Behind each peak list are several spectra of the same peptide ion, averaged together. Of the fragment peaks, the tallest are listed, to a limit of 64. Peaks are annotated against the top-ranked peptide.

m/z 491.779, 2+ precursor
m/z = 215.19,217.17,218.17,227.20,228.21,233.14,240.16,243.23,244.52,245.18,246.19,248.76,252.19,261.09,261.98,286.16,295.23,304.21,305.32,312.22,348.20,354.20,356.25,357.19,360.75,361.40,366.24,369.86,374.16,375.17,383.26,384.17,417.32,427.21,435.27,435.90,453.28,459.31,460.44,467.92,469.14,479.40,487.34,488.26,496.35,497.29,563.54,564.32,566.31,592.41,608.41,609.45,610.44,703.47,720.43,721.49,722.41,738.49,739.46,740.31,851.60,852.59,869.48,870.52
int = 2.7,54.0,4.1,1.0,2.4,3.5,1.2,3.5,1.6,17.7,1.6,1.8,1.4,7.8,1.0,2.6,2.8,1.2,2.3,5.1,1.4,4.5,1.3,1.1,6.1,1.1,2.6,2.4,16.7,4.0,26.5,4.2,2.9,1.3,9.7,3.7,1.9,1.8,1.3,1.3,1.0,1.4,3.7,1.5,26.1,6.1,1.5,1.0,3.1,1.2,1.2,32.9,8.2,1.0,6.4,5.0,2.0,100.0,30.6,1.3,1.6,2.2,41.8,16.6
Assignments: y2 = 312.22, y3 = 383.26, y4 = 496.35, y5 = 609.45, y5²⁺ = 305.32, y6 = 738.49, y6²⁺ = 369.86, y7 = 869.48, y7²⁺ = 435.27, b2 = 245.18, b3 = 374.16, b4 = 487.34, y2-NH3 = 295.23, y3-NH3 = 366.24, y6-H2O = 720.43, a2 = 217.17, b3+i = 375.17, y3+i = 384.17, b4+i = 488.26, y4+i = 497.29, y5+i = 610.44, y6+i = 739.46, y7+i = 870.52
Proposed peptide: IMELIAHR
Confidence: confident, 99%
PTMs: none
Formula: C43H75N13O11S
Monoisotopic mass: 981.5430 Da
Bond coverage: 6 of 7
Protein: PF03932 family protein CutC (cutC, P67826)
Protein's organism: Escherichia coli

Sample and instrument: In terms of species, the sample is from Escherichia coli. Fragmentation type: HCD. The fragment scans are low resolution (about ±0.5 m/z).